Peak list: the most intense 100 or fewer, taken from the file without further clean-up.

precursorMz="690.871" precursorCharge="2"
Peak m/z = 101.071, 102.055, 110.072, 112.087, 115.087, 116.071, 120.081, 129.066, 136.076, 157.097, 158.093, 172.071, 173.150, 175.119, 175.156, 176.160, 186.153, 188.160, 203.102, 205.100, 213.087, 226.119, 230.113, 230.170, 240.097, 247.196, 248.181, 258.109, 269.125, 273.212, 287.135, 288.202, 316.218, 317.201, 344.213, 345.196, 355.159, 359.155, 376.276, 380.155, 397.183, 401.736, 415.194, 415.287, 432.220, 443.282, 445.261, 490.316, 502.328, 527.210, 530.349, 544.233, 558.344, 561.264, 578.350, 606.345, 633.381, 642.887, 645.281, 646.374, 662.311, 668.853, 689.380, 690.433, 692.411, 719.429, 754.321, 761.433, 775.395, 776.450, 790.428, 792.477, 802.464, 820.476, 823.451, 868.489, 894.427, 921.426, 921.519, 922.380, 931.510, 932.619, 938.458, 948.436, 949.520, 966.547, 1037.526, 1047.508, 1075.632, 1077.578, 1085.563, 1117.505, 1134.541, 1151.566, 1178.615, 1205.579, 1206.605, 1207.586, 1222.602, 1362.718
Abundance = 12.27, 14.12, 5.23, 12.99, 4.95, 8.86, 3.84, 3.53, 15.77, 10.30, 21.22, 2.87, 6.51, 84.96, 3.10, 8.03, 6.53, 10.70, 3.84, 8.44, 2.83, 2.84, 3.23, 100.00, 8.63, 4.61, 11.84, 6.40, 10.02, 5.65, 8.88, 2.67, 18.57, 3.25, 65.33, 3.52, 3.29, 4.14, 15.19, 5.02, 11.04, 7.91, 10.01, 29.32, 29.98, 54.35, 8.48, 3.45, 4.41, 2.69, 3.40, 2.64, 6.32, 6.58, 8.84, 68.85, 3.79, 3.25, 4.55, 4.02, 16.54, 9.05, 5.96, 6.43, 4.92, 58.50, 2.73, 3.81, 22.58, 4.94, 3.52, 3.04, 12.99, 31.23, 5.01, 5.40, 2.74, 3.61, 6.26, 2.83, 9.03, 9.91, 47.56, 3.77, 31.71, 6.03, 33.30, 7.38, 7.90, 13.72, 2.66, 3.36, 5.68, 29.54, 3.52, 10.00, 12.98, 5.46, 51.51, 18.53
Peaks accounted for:
175.119 y1 +R
432.220 y3 +QE
561.264 y4 +E
662.311 y5 +T
775.395 y6 +L
938.458 y7 +Y
1037.526 y8 +V
344.213 b1 +(tmt)-N
443.282 b2 +V
606.345 b3 +Y
719.429 b4 +L
820.476 b5 +T
949.520 b6 +E
1077.578 b7 +Q
158.093 y1-NH3
287.135 y2-NH3
415.194 y3-NH3
544.233 y4-NH3
645.281 y5-NH3
921.426 y7-NH3
802.464 b5-H2O
931.510 b6-H2O
316.218 a1
415.287 a2
578.350 a3
792.477 a5
921.519 a6
230.113 int(EQ-CO)
240.097 int(EQ-H2O)
258.109 int(EQ)
359.155 int(TEQ)
101.071 imm(Q)
102.055 imm(E)
112.087 imm(R-NH3)
136.076 imm(Y)
230.170 intact tag
Sequence: (tmt)-NVYLTEQER, 99%
Chemical formula: C57[13C]4H98N15[15N]O20; Calculated mass: 1379.7248 Da; Intensity explained: 66%; Protein match: Pantothenate synthetase (panC, P65658); Taxon: Staphylococcus aureus; Precursor neutral mass: 1379.727 Da; Residues whose order the peaks leave open: none

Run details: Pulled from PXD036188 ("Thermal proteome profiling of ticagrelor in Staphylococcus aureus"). Taxonomy: Staphylococcus aureus. Experimental condition: tmt mix: ticagrelor doses and temperatures (2D thermal proteome profiling). Peptides were generated by digestion with trypsin. Mass spectrometer used: Q Exactive.